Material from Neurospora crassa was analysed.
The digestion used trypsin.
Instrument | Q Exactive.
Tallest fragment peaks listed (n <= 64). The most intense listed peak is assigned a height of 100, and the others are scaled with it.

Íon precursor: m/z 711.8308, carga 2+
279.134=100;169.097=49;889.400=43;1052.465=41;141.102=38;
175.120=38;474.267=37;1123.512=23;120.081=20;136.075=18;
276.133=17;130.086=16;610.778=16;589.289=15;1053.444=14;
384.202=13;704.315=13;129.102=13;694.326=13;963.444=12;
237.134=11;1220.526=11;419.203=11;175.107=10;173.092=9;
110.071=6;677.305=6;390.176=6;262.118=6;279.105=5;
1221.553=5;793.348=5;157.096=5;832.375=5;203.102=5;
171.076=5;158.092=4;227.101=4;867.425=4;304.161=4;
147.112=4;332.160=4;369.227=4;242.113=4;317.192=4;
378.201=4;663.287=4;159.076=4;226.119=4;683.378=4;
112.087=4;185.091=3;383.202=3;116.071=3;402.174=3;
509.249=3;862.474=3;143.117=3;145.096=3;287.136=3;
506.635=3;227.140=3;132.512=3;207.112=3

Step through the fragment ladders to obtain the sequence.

Precursor m/z = 711.8308, charge = 2+, neutral mass = 1421.647 Da.

y ladder, read from the C-terminal end, beginning with water plus a proton (19.018):
y1 175.120: +156.102 = R
y2 304.161: +129.041 = E
y4 474.267: +170.106 = a gap (could be A + V, or G + L/I, in either order)
y5 589.289: +115.022 = D
y6 704.315: +115.026 = D
y7 832.375: +128.060 = Q
y8 889.400: +57.025 = G
y9 1052.465: +163.065 = Y
y10 1123.512: +71.047 = A
Step from the final y ion to the whole peptide (MH+): 299.14 = a stretch that the mass alone does not identify

These steps get as far as [299.14 Da]AYGQDD[170.106 Da]ER, leaving the gaps open.

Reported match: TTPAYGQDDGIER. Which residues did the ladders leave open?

299.14: TTP, 299.148 by calculation
170.106: GI, 170.106 by calculation
The peptide's calculated mass is 1421.642 Da.

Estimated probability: 99%
Annotation: 889.400 y8, 1052.465 y9, 175.120 y1, 474.267 y4, 1123.512 y10, 136.075 Y immonium, 610.778 y11^2+, 589.289 y5, 704.315 y6, 175.107 a2, 832.375 y7, 203.102 b2, 158.092 y1-NH3, 304.161 y2, 332.160 PAY internal, 112.087 R-NH3 immonium, 185.091 b2-H2O, 287.136 y2-NH3